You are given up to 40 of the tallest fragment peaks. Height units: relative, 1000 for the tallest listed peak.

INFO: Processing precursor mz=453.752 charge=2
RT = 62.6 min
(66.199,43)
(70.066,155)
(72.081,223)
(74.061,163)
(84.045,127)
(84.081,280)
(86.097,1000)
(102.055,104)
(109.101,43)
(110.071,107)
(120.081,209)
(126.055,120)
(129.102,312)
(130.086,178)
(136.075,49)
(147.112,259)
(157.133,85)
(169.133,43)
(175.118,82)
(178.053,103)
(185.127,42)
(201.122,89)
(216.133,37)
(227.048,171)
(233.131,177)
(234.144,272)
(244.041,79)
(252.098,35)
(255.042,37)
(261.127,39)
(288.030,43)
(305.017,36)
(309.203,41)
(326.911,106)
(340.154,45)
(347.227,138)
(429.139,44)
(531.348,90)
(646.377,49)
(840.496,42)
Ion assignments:
| m/z | ion |
|---|---|
| 147.112 | y1 |
| 347.227 | y3 |
| 646.377 | y6 |
| 261.127 | b2 |
| 129.102 | y1-H2O |
| 130.086 | y1-NH3 |
| 201.122 | y4-NH3²⁺ |
| 233.131 | a2 |
| 72.081 | immonium V |
| 74.061 | immonium T |
| 84.081 | immonium K-NH3 |
| 86.097 | immonium L/I |
Best match: M[+15.9949]ILDATVK - 0.90
Mods: oxidation on M1; Formula: C39H71N9O13S; Monoisotopic mass: 905.4892 Da; Backbone bonds with an ion: 3 of 7; From protein: Myosin-2 (MYO2, P19524); Protein positions: 747-754; Protein's organism: Saccharomyces cerevisiae; Precursor neutral mass: 905.489 Da

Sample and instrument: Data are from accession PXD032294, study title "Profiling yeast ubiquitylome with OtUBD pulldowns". The sample was obtained from Saccharomyces cerevisiae. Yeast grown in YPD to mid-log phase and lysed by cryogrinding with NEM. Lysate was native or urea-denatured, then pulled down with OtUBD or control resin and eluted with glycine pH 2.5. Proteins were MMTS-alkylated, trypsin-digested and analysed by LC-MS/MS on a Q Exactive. Enzymatic digestion was performed using trypsin. Acquired on Q Exactive.